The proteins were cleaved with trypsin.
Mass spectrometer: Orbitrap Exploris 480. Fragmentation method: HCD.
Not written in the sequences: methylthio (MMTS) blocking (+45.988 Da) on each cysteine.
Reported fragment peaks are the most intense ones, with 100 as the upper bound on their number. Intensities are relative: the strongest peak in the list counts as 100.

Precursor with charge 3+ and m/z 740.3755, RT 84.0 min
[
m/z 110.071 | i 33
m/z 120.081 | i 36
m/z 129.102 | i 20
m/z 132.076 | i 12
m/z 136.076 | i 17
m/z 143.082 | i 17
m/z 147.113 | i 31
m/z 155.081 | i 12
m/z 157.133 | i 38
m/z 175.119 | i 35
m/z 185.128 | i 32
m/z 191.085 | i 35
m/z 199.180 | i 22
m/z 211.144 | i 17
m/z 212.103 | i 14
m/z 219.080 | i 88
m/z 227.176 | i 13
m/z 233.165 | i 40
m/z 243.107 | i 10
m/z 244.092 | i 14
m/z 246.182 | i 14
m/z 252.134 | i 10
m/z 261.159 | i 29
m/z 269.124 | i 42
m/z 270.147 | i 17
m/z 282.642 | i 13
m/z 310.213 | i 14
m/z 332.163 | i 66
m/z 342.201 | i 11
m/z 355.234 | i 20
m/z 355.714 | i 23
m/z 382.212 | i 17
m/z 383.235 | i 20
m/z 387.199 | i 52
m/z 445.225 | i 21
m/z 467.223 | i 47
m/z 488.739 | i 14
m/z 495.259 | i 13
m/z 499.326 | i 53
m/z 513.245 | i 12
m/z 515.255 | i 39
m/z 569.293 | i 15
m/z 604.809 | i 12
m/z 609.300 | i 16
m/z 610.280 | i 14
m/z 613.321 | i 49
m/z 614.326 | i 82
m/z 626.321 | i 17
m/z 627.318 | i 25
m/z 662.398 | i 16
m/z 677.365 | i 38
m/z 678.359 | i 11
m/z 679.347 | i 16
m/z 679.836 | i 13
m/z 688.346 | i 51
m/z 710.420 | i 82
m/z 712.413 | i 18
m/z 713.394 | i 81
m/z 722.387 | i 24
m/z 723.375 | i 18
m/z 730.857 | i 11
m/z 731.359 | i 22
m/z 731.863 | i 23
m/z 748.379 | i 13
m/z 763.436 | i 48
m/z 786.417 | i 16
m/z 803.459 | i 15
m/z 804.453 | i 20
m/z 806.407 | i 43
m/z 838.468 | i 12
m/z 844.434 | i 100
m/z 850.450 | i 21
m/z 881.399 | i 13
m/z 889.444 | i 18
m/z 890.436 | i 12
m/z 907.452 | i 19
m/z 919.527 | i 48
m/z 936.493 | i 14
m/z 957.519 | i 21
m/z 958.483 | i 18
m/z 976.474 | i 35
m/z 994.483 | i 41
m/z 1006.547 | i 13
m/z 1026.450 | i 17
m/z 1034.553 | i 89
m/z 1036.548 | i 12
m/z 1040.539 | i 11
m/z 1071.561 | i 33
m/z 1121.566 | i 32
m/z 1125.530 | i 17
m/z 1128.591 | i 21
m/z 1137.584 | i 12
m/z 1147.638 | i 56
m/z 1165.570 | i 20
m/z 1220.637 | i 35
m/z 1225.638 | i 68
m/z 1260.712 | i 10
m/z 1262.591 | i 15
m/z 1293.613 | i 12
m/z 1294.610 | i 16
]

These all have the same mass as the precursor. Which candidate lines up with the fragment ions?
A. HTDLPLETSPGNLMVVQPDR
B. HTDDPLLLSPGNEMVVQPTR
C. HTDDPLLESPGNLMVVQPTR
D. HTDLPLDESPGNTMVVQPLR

The answer is HTDLPLETSPGNLMVVQPDR, option A. Matched b and y ions stand at 19 for A, 1 for B, 1 for C and 4 for D.

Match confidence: very strong
Ions assigned: 844.434 -> y7, 614.326 -> y5, 713.394 -> y6, 1225.638 -> y11, 387.199 -> y3, 688.346 -> b13 2+, 613.321 -> y11 2+, 467.223 -> b4, 806.407 -> b7, 269.124 -> int(PGN), 994.483 -> b9, 515.255 -> y4, 677.365 -> b6, 175.119 -> y1, 976.474 -> b9-H2O, 110.071 -> Imm-H, 1071.561 -> y9, 445.225 -> b8-H2O 2+, 957.519 -> y8, 1128.591 -> y10, 907.452 -> b8, 889.444 -> b8-H2O, 679.347 -> b13-H2O 2+, 1262.591 -> b12, 488.739 -> b9-H2O 2+, 679.836 -> b13-NH3 2+, 282.642 -> b5 2+, 513.245 -> int(PGNLM), 604.809 -> y11-NH3 2+